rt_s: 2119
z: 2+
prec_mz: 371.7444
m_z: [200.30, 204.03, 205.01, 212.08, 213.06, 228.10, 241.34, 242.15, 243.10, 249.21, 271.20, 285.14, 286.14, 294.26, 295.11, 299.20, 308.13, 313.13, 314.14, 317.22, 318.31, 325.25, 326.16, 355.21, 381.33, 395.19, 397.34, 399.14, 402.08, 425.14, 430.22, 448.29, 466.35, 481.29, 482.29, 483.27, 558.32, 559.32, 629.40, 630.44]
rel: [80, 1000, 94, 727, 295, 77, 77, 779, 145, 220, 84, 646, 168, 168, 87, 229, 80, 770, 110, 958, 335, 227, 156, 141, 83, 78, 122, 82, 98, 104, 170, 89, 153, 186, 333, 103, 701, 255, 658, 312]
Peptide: IAQILGK 0.70; ALQILGK 0.10
Observed mass: 741.474 Da
Identified fragments (best match): y2 204.03, y3 317.22, b3 313.13, y5 558.32, y6 629.40, a3 285.14, y6 M+1 630.44, y5 M+1 559.32, y3-H2O 299.20, y4 430.22

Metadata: In terms of species, the sample is from Arabidopsis thaliana. Experimental condition: genotype: DCS5 overexpression (YFP tag); treatment: immunoprecipitation bait DCS5 (YFP tag). Digestion: trypsin. How were the spectra acquired? On Orbitrap Fusion, using HCD. Fragments were measured at unit resolution, so match them within 0.5 m/z.